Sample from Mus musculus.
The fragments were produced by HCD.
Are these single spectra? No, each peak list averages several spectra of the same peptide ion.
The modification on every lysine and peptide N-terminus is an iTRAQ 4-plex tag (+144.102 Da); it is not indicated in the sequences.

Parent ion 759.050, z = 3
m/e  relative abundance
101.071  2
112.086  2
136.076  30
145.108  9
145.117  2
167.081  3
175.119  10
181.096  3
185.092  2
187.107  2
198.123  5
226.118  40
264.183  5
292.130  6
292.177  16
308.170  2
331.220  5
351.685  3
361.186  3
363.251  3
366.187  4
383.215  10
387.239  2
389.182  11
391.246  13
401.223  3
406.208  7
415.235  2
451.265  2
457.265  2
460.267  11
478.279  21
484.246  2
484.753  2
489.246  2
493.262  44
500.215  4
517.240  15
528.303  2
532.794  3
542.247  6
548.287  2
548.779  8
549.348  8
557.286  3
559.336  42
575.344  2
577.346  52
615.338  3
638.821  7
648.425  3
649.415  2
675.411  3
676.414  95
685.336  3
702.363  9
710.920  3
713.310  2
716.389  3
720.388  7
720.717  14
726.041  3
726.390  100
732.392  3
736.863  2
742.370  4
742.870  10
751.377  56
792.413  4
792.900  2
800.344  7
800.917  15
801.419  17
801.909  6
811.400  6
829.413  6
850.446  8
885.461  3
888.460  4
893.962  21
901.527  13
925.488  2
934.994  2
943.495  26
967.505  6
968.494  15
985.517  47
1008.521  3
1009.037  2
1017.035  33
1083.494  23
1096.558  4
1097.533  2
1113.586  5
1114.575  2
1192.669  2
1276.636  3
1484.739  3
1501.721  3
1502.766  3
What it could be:
* FVSVVPQYQPSVSSAGS[Phospho]RR: fairly high, 95%
Formula: C94[13C]3H156N28[15N]O32P
Calculated mass: 2274.1280 Da
Matched intensity: 79%
Bond coverage: 11 of 18
Source protein: Raftlin (Rftn1, Q6A0D4)
Residues the ladder does not order: P6-Q7, Y8-Q9, P10-V12, S14-S17
Fragment ions:
mz,ion
101.071,immonium Q
112.086,immonium R-NH3
136.076,immonium Y
145.108,tag ion
167.081,int. PS-H2O
175.119,y1
185.092,int. PS
187.107,int. VS
198.123,int. PQ-CO
226.118,int. PQ
264.183,a1
292.130,int. QY
292.177,b1
308.170,y6-H3PO4++
331.220,y2
351.685,y7-H3PO4++
363.251,a2
389.182,int. PQY
391.246,b2
401.223,y8-H3PO4++
457.265,y4-H3PO4
460.267,b3-H2O
478.279,b3
493.262,y10-H3PO4++
517.240,int. PQYQ
528.303,y5-H3PO4
542.247,y10++
549.348,a4
557.286,y11-H3PO4++
559.336,b4-H2O
577.346,b4
615.338,y6-H3PO4
638.821,y12-H3PO4++
648.425,a5
676.414,b5
702.363,y7-H3PO4
713.310,y6
726.390,parent-H3PO4+++
751.377,y14-H3PO4++
800.344,y7
800.917,y15-H3PO4++
801.419,y15-H3PO4++ isotope
801.909,y15-H3PO4++ 2nd isotope
850.446,y16-H3PO4++
888.460,y9-H3PO4
893.962,y17-H3PO4++
901.527,b7
943.495,y18-H3PO4++
985.517,y10-H3PO4
1083.494,y10
1276.636,y12-H3PO4